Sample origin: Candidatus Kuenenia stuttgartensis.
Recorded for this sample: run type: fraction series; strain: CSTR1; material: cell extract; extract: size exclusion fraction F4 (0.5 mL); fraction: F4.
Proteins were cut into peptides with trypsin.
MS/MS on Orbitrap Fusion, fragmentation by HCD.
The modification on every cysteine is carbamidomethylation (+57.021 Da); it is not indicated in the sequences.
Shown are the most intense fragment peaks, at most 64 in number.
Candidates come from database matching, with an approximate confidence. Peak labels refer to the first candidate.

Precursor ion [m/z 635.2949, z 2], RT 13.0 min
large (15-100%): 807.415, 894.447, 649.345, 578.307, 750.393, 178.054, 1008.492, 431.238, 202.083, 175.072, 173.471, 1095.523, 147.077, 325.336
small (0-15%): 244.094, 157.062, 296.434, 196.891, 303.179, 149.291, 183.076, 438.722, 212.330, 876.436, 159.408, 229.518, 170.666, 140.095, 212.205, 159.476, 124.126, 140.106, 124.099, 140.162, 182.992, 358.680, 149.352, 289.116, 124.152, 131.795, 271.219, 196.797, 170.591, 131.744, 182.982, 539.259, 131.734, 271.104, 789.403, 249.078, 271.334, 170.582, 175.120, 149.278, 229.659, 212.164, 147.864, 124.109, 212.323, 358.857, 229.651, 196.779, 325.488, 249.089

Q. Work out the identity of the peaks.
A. 175.12 y1+ | 303.18 y2+ | 431.24 y3+ | 578.31 y4+ | 649.35 y5+ | 750.39 y6+ | 807.42 y7+ | 894.45 y8+ | 1008.49 y9+ | 1095.52 y10+ | 175.07 b2+ | 789.40 y7-H2O+ | 876.44 y8-H2O+ | 438.72 y8-H2O++ | 539.26 y10-H2O++ | 157.06 b2-H2O+ | 244.09 b3-H2O+ | 147.08 a2+ | 202.08 internal SN | 271.10 internal SSN-H2O | 289.12 internal SSN

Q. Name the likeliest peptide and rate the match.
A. SSSNSGTAFQQR
How sure: almost certain, 99%
Next best: none in contention

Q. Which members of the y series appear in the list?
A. y1, y2, y3, y4, y5, y6, y7, y8, y9 and y10.

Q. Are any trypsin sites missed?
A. Zero missed sites.

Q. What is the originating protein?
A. Hydrazine synthase subunit alpha (kuste2861, Q1Q0T2, Kuenenia stuttgartiensis), residues 519 to 530.

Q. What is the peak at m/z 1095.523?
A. m/z 1095.523 is identified as y10+, representing the last 10 residues (SNSGTAFQQR), charge 1+.